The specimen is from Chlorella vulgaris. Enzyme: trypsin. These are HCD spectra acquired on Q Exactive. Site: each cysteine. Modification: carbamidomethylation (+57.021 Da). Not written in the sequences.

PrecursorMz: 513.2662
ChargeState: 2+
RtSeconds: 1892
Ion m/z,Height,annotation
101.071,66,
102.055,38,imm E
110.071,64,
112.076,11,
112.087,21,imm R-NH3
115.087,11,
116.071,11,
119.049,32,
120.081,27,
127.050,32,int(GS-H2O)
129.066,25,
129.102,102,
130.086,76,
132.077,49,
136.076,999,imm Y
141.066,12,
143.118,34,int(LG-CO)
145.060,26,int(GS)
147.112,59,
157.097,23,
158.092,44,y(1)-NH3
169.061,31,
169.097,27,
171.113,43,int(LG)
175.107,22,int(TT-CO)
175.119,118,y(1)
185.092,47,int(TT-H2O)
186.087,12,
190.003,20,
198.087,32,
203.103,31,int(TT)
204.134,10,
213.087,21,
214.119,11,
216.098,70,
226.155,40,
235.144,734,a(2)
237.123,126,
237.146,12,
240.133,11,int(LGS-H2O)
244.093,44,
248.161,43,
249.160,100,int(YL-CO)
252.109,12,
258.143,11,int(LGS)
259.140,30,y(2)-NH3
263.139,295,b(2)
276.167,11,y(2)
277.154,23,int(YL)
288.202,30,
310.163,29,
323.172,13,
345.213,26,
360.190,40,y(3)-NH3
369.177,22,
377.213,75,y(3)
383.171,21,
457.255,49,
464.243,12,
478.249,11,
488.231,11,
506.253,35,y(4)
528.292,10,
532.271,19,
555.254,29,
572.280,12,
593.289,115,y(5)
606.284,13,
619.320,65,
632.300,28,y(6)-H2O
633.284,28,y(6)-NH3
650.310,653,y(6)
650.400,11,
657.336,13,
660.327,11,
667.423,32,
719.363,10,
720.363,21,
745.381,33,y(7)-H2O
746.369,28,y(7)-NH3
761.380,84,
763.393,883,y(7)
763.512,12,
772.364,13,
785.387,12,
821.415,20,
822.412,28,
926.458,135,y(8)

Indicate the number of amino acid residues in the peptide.
Residue count: 9.

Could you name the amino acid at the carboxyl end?
Arginine, i.e. R.

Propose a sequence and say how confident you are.
#1 VYLGSETTR (confidence 0.99)

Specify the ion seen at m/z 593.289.
m/z 593.289 corresponds to y(5), i.e. the last 5 residues (SETTR), charge 1+.

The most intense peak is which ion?
The peak at m/z 136.076 is imm Y: the immonium ion of tyrosine.

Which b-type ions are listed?
b2.

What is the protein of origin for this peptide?
Photosystem I iron-sulfur center (psaC, P56301), residues 67 to 75.